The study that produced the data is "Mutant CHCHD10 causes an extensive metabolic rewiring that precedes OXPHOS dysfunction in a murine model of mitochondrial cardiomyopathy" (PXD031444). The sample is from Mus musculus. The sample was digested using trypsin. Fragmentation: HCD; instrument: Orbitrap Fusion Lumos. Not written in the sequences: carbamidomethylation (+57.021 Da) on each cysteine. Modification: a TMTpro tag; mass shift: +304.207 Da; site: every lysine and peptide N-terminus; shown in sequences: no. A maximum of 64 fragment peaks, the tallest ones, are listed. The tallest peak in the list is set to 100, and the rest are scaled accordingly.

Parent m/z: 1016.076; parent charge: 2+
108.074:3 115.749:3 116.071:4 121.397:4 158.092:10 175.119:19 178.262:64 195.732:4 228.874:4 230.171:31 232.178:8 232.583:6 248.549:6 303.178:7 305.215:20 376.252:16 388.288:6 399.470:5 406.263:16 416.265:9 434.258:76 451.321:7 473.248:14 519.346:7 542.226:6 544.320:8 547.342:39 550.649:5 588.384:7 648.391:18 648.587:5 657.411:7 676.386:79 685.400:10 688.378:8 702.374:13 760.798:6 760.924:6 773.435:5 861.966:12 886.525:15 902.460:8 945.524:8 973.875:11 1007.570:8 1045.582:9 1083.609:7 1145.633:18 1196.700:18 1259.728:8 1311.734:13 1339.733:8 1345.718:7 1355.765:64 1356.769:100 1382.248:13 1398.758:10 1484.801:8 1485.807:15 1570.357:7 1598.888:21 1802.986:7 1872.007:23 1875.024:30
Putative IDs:
- ELEPITTSQALQIAGR	0.99
PTMs: only the fixed ones
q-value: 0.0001
Protein: ATP-dependent RNA helicase SUPV3L1, mitochondrial (Supv3l1, Q80YD1)
Protein positions: 455-470
Protein's organism: Mus musculus
Observed mass: 2030.137 Da
Order not fixed by the main ion series: T6-A10, A14-G15
Annotated peaks: 175.119 y1+ +R | 303.178 y3+ +AG | 416.265 y4+ +I | 544.320 y5+ +Q | 657.411 y6+ +L | 1145.633 y11+ | 1355.765 y13+ +PI | 1484.801 y14+ +E | 434.258 b1+ +E | 547.342 b2+ +L | 676.386 b3+ +E | 773.435 b4+ +P | 886.525 b5+ +I | 158.092 y1-NH3+ | 406.263 a1+ | 519.346 a2+ | 648.391 a3+ | 1007.570 precursor-NH3++ | 305.215 intact tag | 1356.769 y13+ isotope